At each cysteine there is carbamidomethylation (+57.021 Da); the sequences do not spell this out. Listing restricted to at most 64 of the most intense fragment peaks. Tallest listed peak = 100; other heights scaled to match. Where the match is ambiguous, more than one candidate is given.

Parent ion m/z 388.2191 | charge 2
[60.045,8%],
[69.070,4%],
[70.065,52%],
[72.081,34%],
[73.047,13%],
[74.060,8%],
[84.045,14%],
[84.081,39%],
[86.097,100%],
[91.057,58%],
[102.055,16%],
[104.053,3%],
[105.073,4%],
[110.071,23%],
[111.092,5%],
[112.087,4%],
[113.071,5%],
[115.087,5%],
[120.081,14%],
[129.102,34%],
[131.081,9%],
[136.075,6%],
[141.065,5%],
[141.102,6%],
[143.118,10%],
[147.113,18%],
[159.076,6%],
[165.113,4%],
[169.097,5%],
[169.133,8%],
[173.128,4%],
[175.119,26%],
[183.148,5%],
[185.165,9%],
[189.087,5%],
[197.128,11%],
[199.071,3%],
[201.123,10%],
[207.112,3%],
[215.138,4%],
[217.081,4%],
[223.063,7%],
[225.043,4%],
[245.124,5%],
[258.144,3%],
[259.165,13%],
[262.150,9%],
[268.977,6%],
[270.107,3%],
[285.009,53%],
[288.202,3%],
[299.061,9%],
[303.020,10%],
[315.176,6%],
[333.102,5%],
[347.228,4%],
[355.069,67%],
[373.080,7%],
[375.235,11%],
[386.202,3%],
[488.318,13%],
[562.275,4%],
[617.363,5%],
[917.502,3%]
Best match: ASELISR, probability 99%
Chemical formula: C32H58N10O12
Calculated mass: 774.4236 Da
Precursor mass error: +0.1 ppm
Bonds covered: 5 of 6
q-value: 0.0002
From protein: omega-amidase (A0A5K4F420)
Observed mass: 774.424 Da
Order taken from the database: A1-S2
Peak annotations:
imm. L/I	86.097
y1	175.119
imm. E	102.055
imm. E-18	84.045
y4	488.318
y3	375.235
y2	262.150
a2	131.081
imm. S	60.045
b2	159.076
y5	617.363
b2-18	141.065
y2-17	245.124
imm. R-17	112.087
b3-18	270.107

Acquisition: Material from Schistosoma mansoni was analysed. Recorded for this sample: material: male posterior third (back end); time: adult, 45 days after mouse infection; sex: male. Proteins were cut into peptides with trypsin.